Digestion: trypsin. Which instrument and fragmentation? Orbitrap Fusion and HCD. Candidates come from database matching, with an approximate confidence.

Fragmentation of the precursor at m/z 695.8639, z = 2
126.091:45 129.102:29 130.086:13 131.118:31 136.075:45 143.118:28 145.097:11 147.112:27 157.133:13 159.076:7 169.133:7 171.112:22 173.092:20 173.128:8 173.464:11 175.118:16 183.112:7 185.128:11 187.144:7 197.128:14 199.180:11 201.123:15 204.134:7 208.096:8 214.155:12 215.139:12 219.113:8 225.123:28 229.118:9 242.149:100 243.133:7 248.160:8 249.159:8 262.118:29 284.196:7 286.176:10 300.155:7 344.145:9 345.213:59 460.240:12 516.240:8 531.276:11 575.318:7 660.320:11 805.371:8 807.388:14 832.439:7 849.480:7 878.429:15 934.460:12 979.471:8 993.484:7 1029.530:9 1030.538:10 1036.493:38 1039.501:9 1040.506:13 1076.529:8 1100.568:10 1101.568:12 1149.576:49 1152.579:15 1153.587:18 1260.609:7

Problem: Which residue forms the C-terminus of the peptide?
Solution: Lysine, written K.

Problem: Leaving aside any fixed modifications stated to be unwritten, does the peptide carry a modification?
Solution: No modification to report.

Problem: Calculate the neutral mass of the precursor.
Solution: The neutral mass is 1389.713 Da, from (m/z − 1.00728) × 2.

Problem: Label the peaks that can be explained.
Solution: 147.11 -> y1, 248.16 -> y2, 345.21 -> y3, 460.24 -> y4, 531.28 -> y5, 660.32 -> y6, 807.39 -> y7, 878.43 -> y8, 979.47 -> y9, 1036.49 -> y10, 1149.58 -> y11, 242.15 -> b2, 129.10 -> y1-18, 130.09 -> y1-17, 1260.61 -> y12-17, 225.12 -> b2-17, 214.16 -> a2

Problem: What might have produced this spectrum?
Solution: IQLGTAFEADPTK
Assignment confidence: near certain, 99%